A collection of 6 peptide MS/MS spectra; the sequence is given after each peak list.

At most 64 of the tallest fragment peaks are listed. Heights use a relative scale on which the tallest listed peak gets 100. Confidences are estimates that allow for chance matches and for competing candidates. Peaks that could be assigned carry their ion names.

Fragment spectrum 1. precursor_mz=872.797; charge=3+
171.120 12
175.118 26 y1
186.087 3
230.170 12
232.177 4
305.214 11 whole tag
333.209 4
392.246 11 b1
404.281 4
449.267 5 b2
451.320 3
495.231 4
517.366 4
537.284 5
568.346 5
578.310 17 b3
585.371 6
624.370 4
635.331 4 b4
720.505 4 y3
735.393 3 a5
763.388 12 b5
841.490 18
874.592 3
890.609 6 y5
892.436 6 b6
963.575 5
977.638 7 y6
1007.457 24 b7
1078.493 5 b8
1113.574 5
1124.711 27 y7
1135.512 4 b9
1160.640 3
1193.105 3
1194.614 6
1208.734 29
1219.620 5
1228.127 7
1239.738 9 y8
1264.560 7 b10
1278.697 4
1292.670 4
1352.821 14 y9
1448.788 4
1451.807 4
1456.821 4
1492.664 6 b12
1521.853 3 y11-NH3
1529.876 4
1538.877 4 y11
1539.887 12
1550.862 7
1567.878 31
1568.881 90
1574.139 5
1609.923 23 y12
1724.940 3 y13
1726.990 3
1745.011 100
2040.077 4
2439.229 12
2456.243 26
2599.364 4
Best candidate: (tmtpro)-SGEGQEDAGELDFSGLLK(tmtpro)R, probability 99%
Monoisotopic mass: 2615.3688 Da
Bonds covered: 16 of 18
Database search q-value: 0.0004
Stretches of unproven order: G15-L16, L17-K18

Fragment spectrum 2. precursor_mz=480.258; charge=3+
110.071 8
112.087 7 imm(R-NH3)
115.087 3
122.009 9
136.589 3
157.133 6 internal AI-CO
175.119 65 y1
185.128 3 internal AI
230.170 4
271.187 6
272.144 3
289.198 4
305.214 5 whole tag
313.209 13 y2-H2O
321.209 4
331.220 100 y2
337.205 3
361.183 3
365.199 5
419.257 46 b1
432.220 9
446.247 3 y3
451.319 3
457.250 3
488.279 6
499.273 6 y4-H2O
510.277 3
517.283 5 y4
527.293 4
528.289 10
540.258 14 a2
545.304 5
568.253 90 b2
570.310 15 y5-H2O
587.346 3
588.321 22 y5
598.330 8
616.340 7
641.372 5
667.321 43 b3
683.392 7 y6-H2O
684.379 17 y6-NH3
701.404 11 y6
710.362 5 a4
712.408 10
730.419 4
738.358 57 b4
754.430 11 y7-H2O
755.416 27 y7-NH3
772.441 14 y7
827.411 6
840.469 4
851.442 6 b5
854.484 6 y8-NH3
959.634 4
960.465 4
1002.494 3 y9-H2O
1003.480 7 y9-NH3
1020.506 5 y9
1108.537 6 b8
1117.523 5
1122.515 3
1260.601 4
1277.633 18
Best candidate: [+304.2071]-NC[+45.9877]VAIAADRR, probability 90%

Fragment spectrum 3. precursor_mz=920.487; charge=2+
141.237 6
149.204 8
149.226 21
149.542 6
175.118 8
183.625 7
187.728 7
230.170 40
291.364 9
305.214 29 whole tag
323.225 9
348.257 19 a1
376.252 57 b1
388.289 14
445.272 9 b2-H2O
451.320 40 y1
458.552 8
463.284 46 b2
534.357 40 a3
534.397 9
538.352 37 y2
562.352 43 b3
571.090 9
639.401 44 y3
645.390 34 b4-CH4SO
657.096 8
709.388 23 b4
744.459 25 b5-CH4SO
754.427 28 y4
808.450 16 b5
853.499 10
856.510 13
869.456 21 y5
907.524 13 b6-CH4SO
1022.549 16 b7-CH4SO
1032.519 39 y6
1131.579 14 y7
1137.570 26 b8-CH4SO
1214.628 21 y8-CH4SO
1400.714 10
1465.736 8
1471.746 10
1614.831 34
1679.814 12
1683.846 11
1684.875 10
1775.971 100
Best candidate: (tmtpro)-ASVM(ox)VYDDTSK(tmtpro), probability 99%
Monoisotopic mass: 1838.9581 Da
Bonds covered: 10 of 10
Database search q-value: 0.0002
Stretches of unproven order: none

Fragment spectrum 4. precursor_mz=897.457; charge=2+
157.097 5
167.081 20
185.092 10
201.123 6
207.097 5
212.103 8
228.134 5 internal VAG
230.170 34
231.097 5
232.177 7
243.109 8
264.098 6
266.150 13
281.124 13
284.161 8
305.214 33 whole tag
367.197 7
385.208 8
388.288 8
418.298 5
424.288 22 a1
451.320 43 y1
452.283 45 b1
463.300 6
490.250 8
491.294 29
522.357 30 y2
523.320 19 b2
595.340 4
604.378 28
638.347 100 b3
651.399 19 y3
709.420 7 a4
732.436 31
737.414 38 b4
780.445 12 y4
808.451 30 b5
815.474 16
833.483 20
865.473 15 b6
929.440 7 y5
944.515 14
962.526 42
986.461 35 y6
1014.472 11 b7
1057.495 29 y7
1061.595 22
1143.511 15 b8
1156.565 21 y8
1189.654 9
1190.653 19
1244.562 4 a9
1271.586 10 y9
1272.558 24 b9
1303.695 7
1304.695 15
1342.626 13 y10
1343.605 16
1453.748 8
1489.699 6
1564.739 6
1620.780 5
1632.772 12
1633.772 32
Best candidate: [+304.2071]-FADVAGC[+45.9877]EEAK[+304.2071], probability 90%

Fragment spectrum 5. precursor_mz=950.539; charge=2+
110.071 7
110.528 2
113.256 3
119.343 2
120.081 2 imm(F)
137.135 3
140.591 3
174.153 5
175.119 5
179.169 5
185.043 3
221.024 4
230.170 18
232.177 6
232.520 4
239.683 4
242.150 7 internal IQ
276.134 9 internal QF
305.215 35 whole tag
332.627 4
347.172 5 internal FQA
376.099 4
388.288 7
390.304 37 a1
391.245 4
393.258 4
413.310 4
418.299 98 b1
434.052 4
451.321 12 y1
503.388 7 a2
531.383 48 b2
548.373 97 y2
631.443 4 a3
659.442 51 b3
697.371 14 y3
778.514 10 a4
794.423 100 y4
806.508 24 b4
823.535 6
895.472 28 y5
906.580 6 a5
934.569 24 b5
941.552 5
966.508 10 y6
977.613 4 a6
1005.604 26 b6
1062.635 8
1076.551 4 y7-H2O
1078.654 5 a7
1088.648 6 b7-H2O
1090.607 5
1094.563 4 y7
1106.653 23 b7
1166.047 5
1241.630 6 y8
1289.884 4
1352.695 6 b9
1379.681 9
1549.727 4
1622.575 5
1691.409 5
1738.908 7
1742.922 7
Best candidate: [+304.2071]-IIQFQATPC[+45.9877]PK[+304.2071], probability 90%

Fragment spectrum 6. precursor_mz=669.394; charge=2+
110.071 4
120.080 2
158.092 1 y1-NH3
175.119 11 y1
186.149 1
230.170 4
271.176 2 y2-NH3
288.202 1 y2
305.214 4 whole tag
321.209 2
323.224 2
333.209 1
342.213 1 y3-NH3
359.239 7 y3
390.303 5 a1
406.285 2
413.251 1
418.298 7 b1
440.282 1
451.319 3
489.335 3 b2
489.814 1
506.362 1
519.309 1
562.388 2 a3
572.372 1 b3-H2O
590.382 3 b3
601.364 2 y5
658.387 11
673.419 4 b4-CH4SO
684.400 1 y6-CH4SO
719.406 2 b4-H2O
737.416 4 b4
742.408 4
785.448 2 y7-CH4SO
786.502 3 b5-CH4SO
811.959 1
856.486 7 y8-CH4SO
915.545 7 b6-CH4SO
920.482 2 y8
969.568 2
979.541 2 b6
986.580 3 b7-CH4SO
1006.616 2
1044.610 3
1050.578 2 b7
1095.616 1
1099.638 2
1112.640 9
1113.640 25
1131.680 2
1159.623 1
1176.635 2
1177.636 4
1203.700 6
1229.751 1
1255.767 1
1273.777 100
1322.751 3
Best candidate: (tmtpro)-LATM(ox)LEALR, probability 99%
Monoisotopic mass: 1336.7709 Da
Bonds covered: 7 of 8
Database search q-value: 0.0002
Stretches of unproven order: L5-E6

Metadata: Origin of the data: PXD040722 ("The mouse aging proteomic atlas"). Source organism: Mus musculus. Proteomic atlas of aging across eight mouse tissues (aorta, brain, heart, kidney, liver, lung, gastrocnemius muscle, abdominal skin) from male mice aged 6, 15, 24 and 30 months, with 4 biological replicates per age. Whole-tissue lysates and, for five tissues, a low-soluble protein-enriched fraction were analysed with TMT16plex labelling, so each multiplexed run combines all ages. Digestion enzyme: trypsin. The experiment used Orbitrap Fusion Lumos as its mass spectrometer.